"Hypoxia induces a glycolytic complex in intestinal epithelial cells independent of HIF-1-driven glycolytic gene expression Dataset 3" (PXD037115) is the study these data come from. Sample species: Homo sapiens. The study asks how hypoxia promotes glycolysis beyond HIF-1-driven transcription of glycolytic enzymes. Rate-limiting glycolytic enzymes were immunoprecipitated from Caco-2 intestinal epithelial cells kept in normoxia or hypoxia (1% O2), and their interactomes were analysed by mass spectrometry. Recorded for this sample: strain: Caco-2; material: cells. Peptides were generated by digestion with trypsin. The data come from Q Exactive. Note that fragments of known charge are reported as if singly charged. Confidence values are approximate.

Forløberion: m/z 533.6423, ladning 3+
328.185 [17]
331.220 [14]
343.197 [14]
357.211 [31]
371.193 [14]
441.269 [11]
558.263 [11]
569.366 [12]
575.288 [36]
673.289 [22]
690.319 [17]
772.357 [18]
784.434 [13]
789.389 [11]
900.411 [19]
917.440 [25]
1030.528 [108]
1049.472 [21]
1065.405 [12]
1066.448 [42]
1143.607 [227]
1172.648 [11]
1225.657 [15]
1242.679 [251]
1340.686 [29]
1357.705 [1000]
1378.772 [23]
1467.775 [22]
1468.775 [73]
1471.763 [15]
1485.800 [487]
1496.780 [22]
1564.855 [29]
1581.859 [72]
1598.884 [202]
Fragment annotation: y11 1357.705; y12 1485.800; y10 1242.679; y9 1143.607; precursor 1598.884; y8 1030.528; y12-NH3 1468.775; y4 575.288; b3 357.211; y11-NH3 1340.686; y7 917.440; y12-H2O 1467.775; y5-NH3 673.289; y7-NH3 900.411; y6-NH3 772.357; y5 690.319; internal DVL 328.185; y10-NH3 1225.657; y2 331.220; internal KDV 343.197; b5 569.366; y4-NH3 558.263; y6 789.389; internal DVLL 441.269
Likeliest peptide: LKDVLLQVDDERR
Confidence: 0.90
PTMs: none | Elemental formula: C68H119N21O23 | Calculated mass: 1597.8788 Da | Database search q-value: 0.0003 | Taxon: Homo sapiens | Precursor neutral mass: 1597.905 Da